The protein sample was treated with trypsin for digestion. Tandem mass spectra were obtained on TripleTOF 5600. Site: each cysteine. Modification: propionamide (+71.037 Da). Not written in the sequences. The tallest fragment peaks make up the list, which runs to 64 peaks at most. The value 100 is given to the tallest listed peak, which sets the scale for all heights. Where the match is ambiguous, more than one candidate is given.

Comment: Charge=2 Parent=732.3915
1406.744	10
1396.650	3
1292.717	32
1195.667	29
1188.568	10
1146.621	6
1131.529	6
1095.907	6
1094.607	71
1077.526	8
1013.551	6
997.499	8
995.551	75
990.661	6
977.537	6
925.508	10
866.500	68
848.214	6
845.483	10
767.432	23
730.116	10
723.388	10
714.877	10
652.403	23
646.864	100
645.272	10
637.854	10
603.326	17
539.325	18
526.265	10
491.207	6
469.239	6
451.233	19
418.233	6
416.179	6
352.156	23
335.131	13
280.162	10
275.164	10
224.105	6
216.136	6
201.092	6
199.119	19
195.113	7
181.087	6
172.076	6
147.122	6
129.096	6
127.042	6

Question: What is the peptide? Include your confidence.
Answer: GNPTVEVDLYTKK
Est. probability: 0.99

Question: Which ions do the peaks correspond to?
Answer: b4-H2O (352.156), b5-H2O (451.233), b5 (469.239), y4 (539.325), y11-H2O(2+) (637.854), y11(2+) (646.864), y5 (652.403), precursor-H2O(2+) (723.388), y6 (767.432), y7 (866.500), y8-H2O (977.537), y8 (995.551), y9 (1094.607), y10 (1195.667), y11 (1292.717), y12 (1406.744)